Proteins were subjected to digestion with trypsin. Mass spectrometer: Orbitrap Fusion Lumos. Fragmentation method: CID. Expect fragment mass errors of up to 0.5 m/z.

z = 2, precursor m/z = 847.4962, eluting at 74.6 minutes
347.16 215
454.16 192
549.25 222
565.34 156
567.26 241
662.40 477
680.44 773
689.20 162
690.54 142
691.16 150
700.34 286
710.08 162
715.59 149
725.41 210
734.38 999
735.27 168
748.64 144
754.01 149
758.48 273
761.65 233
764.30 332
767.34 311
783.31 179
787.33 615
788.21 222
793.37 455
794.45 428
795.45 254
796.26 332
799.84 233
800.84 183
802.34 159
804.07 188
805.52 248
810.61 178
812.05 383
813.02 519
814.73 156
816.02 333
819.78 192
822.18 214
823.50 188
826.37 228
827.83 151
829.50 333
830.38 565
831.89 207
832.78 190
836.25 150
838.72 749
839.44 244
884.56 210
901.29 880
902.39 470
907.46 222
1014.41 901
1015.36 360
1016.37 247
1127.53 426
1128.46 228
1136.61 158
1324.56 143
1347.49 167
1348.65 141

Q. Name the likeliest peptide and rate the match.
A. ILSGPVLINSPNAALSK
Posterior probability: 99%

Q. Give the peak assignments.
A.
| m/z | ion |
|---|---|
| 347.16 | y3 |
| 549.25 | b6-H2O |
| 567.26 | b6 |
| 662.40 | y13++ or b7-H2O |
| 680.44 | b7 |
| 700.34 | y7 |
| 734.38 | y15++ |
| 787.33 | y8 |
| 788.21 | y8 13C |
| 793.37 | b8 |
| 838.72 | precursor-H2O++ |
| 901.29 | y9 |
| 902.39 | y9 13C |
| 907.46 | b9 |
| 1014.41 | y10 |
| 1015.36 | y10 13C |
| 1127.53 | y11 |
| 1128.46 | y11 13C |

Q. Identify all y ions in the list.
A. y3, y7, y8, y9, y10, y11 and y15.

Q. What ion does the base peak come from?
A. You are looking at y15++ at m/z 734.38, which corresponds to the last 15 residues (SGPVLINSPNAALSK), charge 2+.

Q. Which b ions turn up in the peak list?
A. b6, b7, b8 and b9.